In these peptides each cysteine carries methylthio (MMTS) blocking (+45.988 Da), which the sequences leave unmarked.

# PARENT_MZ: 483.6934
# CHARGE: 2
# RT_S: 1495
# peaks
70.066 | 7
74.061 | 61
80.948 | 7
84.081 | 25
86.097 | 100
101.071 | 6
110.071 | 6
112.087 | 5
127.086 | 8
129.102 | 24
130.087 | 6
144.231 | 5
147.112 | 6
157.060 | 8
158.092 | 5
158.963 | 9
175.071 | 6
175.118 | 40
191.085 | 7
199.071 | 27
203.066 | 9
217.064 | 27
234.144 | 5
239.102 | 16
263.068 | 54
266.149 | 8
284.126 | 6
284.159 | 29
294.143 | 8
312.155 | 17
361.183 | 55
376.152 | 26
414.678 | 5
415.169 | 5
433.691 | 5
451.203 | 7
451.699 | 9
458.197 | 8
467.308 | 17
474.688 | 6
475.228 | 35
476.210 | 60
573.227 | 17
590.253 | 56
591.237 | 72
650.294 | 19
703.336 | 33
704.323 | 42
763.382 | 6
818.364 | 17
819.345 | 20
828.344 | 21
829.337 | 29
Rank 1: M(ox)DLDN(deam)GER
Chance of being right: 98%
Elemental formula: C36H59N11O18S; Calculated mass: 965.3760 Da; Error: -3.9 ppm; Bonds covered: 6 of 7; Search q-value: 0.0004; Protein match: Fatty acid synthase subunit alpha (FAS2, P19097); Protein positions: 352-359; Residues the ladder does not order: G6-E7
Peak identities:
86.10: immonium L/I
112.09: immonium R-17
158.09: y1-17
175.12: y1
199.07: b2-64
263.07: b2
312.16: b3-64
361.18: y3
376.15: b3
451.70: precursor-64(2+)
458.20: y4-18
474.69: precursor-18(2+)
476.21: y4
573.23: y5-18
591.24: y5
704.32: y6
819.35: y7

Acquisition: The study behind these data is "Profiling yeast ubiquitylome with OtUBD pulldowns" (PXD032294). Source organism: Saccharomyces cerevisiae. Recorded for this sample: material: whole cell lysate, affinity pulldown eluate; medium: YPD; time: mid-exponential phase. The peptides come from proteins digested with trypsin. Spectra from Q Exactive.